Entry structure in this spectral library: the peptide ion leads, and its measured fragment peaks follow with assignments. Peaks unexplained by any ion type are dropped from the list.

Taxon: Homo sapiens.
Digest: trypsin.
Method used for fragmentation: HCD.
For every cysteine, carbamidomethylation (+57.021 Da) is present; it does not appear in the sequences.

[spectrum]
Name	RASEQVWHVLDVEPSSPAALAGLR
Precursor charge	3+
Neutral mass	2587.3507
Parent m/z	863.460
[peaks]
110.072 | 124 = imm H
159.092 | 88 = imm W
169.097 | 10 = int(PA)
175.119 | 68 = y1
185.092 | 23 = int(PS)
201.123 | 61 = int(LD-CO)
229.118 | 49 = int(LD)
237.134 | 15 = int(HV)
254.113 | 12 = int(PSS-H2O)
272.123 | 11 = int(PSS)
328.185 | 11 = int(VLD)
345.223 | 12 = y3
384.739 | 22 = y8^2
416.261 | 30 = y4
444.217 | 23 = b4
457.231 | 13 = int(LDVE)
465.247 | 20 = int(HVLD)
497.746 | 664 = b8^2
520.298 | 77 = y11^2
529.347 | 14 = y5
547.280 | 495 = b9^2
572.279 | 13 = b5
600.379 | 31 = y6
603.824 | 210 = b10^2
661.335 | 842 = b11^2
671.340 | 127 = b6
710.870 | 238 = b12^2
766.379 | 24 = b13-H2O^2
768.473 | 165 = y8
775.391 | 636 = b13^2
823.908 | 28 = b14^2
829.436 | 42 = a7
855.506 | 70 = y9
857.427 | 311 = b7
857.785 | 46 = precursor-NH3^3
901.937 | 21 = b16-H2O^2
902.440 | 45 = b16-NH3^2
910.953 | 12 = b16^2
942.538 | 76 = y10
994.490 | 90 = b8
1022.560 | 10 = y11-NH3
1030.505 | 13 = b19^2
1039.589 | 1000 = y11
1093.544 | 41 = b9
1150.609 | 32 = y12-H2O
1168.630 | 237 = y12
1267.699 | 123 = y13
1321.655 | 29 = b11
1382.723 | 149 = y14
1495.821 | 160 = y15
1549.786 | 65 = b13
1594.867 | 40 = y16
Confidence: 99%

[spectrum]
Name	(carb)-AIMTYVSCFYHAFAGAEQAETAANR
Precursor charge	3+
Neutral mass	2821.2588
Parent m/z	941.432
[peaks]
175.119 | 104 = y1
258.107 | 95 = int(EQ)
265.117 | 109 = int(TY)
359.176 | 701 = b3
431.237 | 122 = y4
442.212 | 159 = b4-H2O
460.226 | 168 = b4
514.276 | 133 = y5-H2O
532.288 | 165 = y5
605.277 | 128 = b5-H2O
661.325 | 250 = y6
732.366 | 233 = y7
860.427 | 129 = y8
927.429 | 112 = y17^2
989.461 | 148 = y9
1007.446 | 160 = y18^2
1007.947 | 243 = y18^2 13C
1041.956 | 211 = y19-H2O^2
1050.968 | 746 = y19^2
1091.487 | 189 = y20-H2O^2
1100.502 | 902 = y20^2
1117.528 | 494 = y11
1173.021 | 208 = y21-H2O^2
1182.031 | 405 = y21^2
1182.531 | 763 = y21^2 13C
1188.562 | 236 = y12
1232.556 | 1000 = y22^2
1335.620 | 224 = y13
1406.672 | 233 = y14
Confidence: 99%